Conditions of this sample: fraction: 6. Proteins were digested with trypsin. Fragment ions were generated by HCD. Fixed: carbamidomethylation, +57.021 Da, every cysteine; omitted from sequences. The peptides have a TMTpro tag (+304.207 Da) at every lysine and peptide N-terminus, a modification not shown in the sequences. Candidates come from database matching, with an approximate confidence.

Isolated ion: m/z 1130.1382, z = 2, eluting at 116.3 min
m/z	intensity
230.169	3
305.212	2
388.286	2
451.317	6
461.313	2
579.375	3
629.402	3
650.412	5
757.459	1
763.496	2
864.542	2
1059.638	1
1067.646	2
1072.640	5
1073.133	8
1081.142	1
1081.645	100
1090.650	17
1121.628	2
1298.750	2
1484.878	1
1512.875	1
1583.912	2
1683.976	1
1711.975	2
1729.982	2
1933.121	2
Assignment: RVS[Phospho]QEANLLTLAQK
Probability correct: 95%
Elemental formula: C83[13C]14H170N23[15N]4O31P; Monoisotopic mass: 2258.2645 Da; Mass error: -1.2 ppm; Backbone bonds with an ion: 6 of 13
Ion assignments:
230.169	3	unknown
305.212	2	whole tag
388.286	2	unknown
451.317	6	y1
461.313	2	b1
579.375	3	y2
629.402	3	b3-H3PO4
650.412	5	y3
757.459	1	b4-H3PO4
763.496	2	y4
864.542	2	y5
1059.638	1	unknown
1067.646	2	unknown
1072.640	5	unknown
1073.133	8	unknown
1081.142	1	parent-H3PO4 2+
1081.645	100	unknown
1090.650	17	unknown
1121.628	2	parent-NH3 2+
1298.750	2	unknown
1484.878	1	unknown
1512.875	1	unknown
1583.912	2	unknown
1683.976	1	unknown
1711.975	2	unknown
1729.982	2	unknown
1933.121	2	unknown